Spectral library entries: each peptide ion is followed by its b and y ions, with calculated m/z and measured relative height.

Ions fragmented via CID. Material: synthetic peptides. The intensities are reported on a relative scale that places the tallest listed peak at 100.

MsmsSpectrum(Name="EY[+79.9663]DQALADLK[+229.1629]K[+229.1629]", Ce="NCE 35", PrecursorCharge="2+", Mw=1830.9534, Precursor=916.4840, mz=[376.28, 488.11, 516.84, 573.39, 608.91, 616.17, 672.93, 687.20, 728.85, 730.45, 733.53, 800.29, 846.62, 851.96, 871.32, 961.64, 986.35, 1032.68, 1099.43, 1145.77, 1216.80, 1456.69], intensity=[36, 2, 6, 13, 7, 2, 100, 5, 4, 11, 9, 7, 49, 8, 10, 15, 9, 12, 2, 4, 1, 9], ion=["y1", "b3", "y5++", "y6++", "y7++", "b4", "y8++", "b5", "b10++", "y9++", "y2", "b6", "y3", "y10++", "b7", "y4", "b8", "y5", "b9", "y6", "y7", "b10"])

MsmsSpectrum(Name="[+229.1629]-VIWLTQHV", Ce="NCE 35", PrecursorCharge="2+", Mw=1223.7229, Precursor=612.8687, mz=[255.15, 329.24, 383.20, 442.32, 448.75, 484.25, 554.33, 597.34, 628.40, 741.49, 783.41, 842.53, 896.50, 970.59], intensity=[18, 5, 2, 7, 4, 5, 100, 4, 8, 15, 3, 16, 4, 45], ion=["y2", "b1", "y3", "b2", "y7++", "y4", "b7++", "y5", "b3", "b4", "y6", "b5", "y7", "b6"])

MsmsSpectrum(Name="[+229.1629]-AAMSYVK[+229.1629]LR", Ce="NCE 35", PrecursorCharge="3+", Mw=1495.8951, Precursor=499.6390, mz=[175.12, 288.20, 301.21, 372.24, 372.77, 454.30, 503.28, 563.34, 590.32, 598.85, 605.36, 645.46, 661.90, 744.53, 753.38, 852.45, 994.62], intensity=[19, 6, 8, 19, 3, 6, 8, 11, 31, 39, 100, 6, 72, 3, 25, 6, 3], ion=["y1", "y2", "b1", "b2", "y4++", "y5++", "b3", "y7++", "b4", "y8++", "b7++", "y3", "b8++", "y4", "b5", "b6", "y6"])

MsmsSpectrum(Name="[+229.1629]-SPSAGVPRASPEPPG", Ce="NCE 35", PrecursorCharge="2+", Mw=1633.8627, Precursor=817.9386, mz=[270.14, 317.20, 491.29, 501.29, 570.32, 572.32, 618.85, 629.35, 683.37, 728.41, 731.90, 780.42, 907.46, 1006.53, 1063.55, 1134.59, 1139.64, 1221.62, 1318.68, 1365.73], intensity=[7, 11, 2, 2, 3, 3, 1, 5, 100, 12, 12, 2, 10, 1, 6, 3, 2, 2, 29, 13], ion=["y3", "b1", "b8++", "b3", "b10++", "b4", "b11++", "b5", "b12++", "b6", "b13++", "b14++", "y9", "y10", "y11", "y12", "b10", "y13", "y14", "b12"])

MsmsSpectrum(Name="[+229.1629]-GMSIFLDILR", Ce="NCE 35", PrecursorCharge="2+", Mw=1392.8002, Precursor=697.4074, mz=[287.19, 288.20, 401.29, 418.23, 505.26, 516.31, 554.32, 618.35, 629.40, 765.42, 776.47, 878.50, 889.55, 976.58, 993.53, 1106.61, 1107.62, 1219.70], intensity=[5, 2, 66, 6, 8, 3, 1, 18, 4, 16, 8, 10, 4, 9, 100, 15, 9, 11], ion=["b1", "y2", "y3", "b2", "b3", "y4", "y9++", "b4", "y5", "b5", "y6", "b6", "y7", "y8", "b7", "b8", "y9", "b9"])

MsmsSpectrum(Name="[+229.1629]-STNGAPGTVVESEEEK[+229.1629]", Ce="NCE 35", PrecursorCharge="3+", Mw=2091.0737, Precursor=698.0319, mz=[317.20, 376.28, 418.25, 425.72, 490.24, 505.32, 532.29, 539.78, 589.31, 634.36, 639.83, 660.35, 668.35, 716.87, 752.39, 757.40, 763.40, 780.90, 814.43, 850.44, 888.45, 915.47, 979.48, 1014.54, 1078.55, 1113.61, 1242.65], intensity=[2, 50, 1, 3, 8, 43, 4, 6, 4, 50, 5, 100, 7, 15, 1, 4, 19, 10, 3, 34, 3, 5, 13, 18, 9, 11, 6], ion=["b1", "y1", "b2", "y5++", "y6++", "y2", "b3", "y7++", "b4", "y3", "y9++", "b5", "y10++", "y11++", "y12++", "b6", "y4", "y13++", "b7", "y5", "y15++", "b8", "y6", "b9", "y7", "b10", "b11"])

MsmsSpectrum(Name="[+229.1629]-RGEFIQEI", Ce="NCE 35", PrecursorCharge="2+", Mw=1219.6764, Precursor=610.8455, mz=[261.14, 360.21, 386.27, 389.20, 416.75, 443.29, 480.78, 502.29, 545.30, 572.34, 719.40, 832.49, 835.42, 960.55, 1089.59], intensity=[4, 3, 3, 4, 40, 7, 61, 10, 100, 14, 6, 10, 8, 12, 3], ion=["y2", "b4++", "b1", "y3", "b5++", "b2", "b6++", "y4", "b7++", "b3", "b4", "b5", "y7", "b6", "b7"])

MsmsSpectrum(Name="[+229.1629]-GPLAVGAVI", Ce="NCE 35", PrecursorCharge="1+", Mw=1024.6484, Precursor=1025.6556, mz=[384.24, 497.33, 568.37, 667.43, 724.46, 739.47, 795.49, 894.56], intensity=[1, 19, 60, 59, 30, 7, 82, 100], ion=["b2", "b3", "b4", "b5", "b6", "y8", "b7", "b8"])

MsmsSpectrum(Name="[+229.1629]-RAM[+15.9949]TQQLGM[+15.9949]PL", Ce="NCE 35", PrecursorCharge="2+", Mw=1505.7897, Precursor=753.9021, mz=[229.15, 386.27, 481.26, 537.80, 566.31, 604.34, 639.83, 674.35, 688.35, 705.39, 833.45, 961.51, 1074.59, 1131.61, 1278.65], intensity=[11, 3, 6, 11, 25, 3, 100, 3, 44, 6, 6, 6, 8, 8, 17], ion=["y2", "b1", "b6++", "b7++", "b8++", "b3", "b9++", "y6", "b10++", "b4", "b5", "b6", "b7", "b8", "b9"])

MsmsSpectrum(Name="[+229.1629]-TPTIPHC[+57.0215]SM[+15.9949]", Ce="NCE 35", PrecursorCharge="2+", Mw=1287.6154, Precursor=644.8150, mz=[253.09, 324.12, 331.22, 380.66, 413.12, 431.18, 438.76, 479.71, 518.78, 529.32, 550.17, 562.29, 647.23, 739.46, 760.31, 861.36, 876.51, 958.41, 1036.54, 1123.58], intensity=[5, 1, 20, 1, 24, 3, 25, 4, 53, 31, 11, 100, 2, 3, 4, 1, 37, 15, 8, 14], ion=["y2", "y5++", "b1", "y6++", "y3", "y7++", "b6++", "y8++", "b7++", "b3", "y4", "b8++", "y5", "b5", "y6", "y7", "b6", "y8", "b7", "b8"])

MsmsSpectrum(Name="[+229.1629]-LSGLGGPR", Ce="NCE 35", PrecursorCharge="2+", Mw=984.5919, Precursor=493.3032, mz=[175.12, 250.15, 272.17, 329.19, 343.25, 386.21, 430.29, 487.31, 499.30, 556.32, 600.39, 643.35, 657.41, 714.43, 811.49], intensity=[12, 1, 4, 7, 32, 10, 17, 22, 3, 21, 51, 87, 53, 100, 14], ion=["y1", "y5++", "y2", "y3", "b1", "y4", "b2", "b3", "y5", "y6", "b4", "y7", "b5", "b6", "b7"])

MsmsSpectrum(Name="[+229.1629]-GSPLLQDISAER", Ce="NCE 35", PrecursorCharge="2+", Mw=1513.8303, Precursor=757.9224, mz=[287.19, 374.22, 375.20, 462.23, 471.28, 571.31, 575.31, 584.36, 690.34, 697.44, 818.40, 825.50, 931.48, 940.53, 1044.57, 1053.61, 1140.65, 1141.62, 1211.68, 1228.65, 1340.73], intensity=[6, 17, 3, 6, 2, 2, 95, 17, 6, 20, 9, 12, 8, 100, 3, 13, 6, 36, 4, 6, 15], ion=["b1", "b2", "y3", "y4", "b3", "y10++", "y5", "b4", "y6", "b5", "y7", "b6", "y8", "b7", "y9", "b8", "b9", "y10", "b10", "y11", "b11"])

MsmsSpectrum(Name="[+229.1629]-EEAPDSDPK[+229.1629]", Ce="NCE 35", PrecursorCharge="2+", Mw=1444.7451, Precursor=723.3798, mz=[359.21, 376.28, 473.33, 488.26, 559.29, 675.39, 771.37, 858.40, 887.47, 958.50, 973.43, 1087.55], intensity=[3, 5, 100, 9, 10, 9, 16, 1, 7, 3, 92, 1], ion=["b1", "y1", "y2", "b2", "b3", "y4", "b5", "b6", "y6", "y7", "b7", "y8"])